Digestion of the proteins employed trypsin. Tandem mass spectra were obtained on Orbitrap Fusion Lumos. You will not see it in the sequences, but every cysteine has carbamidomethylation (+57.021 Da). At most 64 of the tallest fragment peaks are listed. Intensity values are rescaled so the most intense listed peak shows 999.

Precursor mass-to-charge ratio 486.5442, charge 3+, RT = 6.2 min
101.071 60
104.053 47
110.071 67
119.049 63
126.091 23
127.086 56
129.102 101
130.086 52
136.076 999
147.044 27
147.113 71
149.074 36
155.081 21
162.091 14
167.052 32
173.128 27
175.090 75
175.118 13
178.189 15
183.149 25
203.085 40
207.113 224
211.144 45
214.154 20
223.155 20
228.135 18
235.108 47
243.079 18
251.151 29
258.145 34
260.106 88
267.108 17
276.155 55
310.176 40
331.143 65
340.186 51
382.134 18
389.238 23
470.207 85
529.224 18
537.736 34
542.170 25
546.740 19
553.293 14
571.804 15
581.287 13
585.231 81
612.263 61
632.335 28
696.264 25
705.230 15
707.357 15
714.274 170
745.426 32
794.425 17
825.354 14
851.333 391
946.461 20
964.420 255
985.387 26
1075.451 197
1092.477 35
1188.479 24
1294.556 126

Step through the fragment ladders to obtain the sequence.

A precursor at m/z 486.5442 with charge 3+ means a neutral mass of 1456.611 Da.

y ions read from the C-terminal end; the starting point is water plus a proton (19.018):
y1 147.113: +128.095 = K
y2 310.176: +163.063 = Y
y3 470.207: +160.031 = C(+57.02)
y4 585.231: +115.024 = D
y5 714.274: +129.043 = E
y6 851.333: +137.059 = H
y7 964.420: +113.087 = L/I
y8 1092.477: +128.057 = Q
y10 1294.556: +202.079 = tentatively A + M, or T + T, order unknown
How far from the last y ion to MH+? 163.06 = Y

These steps get as far as Y<gap 202.079>QLHEDCYK, leaving the gaps open. Leu and Ile weigh the same, so both are written L.

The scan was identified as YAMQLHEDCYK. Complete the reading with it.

202.079 Da is AM, whose residues add up to 202.078.
Calculated mass 1456.612 Da; observed 1456.611 Da.

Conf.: 0.99
Interpreted peaks: 147.113: y1; 310.176: y2; 470.207: y3; 585.231: y4; 714.274: y5; 851.333: y6; 964.420: y7; 1092.477: y8; 546.740: y8^2+; 612.263: y9^2+; 1294.556: y10; 235.108: b2; 129.102: y1-H2O; 130.086: y1-NH3; 696.264: y5-H2O; 1075.451: y8-NH3; 537.736: y8-H2O^2+; 207.113: a2; 175.090: internal AM-CO; 203.085: internal AM; 223.155: internal LH-CO; 251.151: internal LH; 260.106: internal MQ; 267.108: internal HE; 331.143: internal AMQ; 382.134: internal HED; 542.170: internal HEDC; 101.071: imm(Q); 104.053: imm(M); 110.071: imm(H); 136.076: imm(Y)